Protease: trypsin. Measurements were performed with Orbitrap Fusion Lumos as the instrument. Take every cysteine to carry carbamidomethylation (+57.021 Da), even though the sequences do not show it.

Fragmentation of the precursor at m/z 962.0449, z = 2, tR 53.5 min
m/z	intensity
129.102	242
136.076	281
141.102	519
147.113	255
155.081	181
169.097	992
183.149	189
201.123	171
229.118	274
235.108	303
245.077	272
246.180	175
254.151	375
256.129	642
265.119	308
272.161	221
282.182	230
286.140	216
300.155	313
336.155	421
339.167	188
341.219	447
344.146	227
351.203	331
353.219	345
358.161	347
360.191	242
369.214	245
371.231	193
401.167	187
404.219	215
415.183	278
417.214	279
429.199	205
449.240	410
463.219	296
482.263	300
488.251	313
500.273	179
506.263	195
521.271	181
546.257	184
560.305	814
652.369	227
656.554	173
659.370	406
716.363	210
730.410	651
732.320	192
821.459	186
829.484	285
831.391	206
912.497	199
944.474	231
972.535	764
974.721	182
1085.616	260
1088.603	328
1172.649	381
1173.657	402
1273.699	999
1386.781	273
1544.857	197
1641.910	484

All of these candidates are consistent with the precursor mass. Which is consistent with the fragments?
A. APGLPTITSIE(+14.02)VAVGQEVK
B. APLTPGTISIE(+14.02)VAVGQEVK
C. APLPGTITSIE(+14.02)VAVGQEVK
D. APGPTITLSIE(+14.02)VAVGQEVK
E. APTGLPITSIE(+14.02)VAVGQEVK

APLPGTITSIE(+14.02)VAVGQEVK, choice C.

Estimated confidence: 0.90
Ion assignments:
129.102	y1-H2O
141.102	a2
147.113	y1
169.097	b2
246.180	y2
254.151	internal-GTI-H2O
256.129	internal-PGT
272.161	internal-GTI
282.182	b3
369.214	internal-LPGT
560.305	y5
659.370	y6
730.410	y7
821.459	y16++
829.484	y8
972.535	y9
1085.616	y10
1172.649	y11
1173.657	y11 iso1
1273.699	y12
1386.781	y13
1544.857	y15
1641.910	y16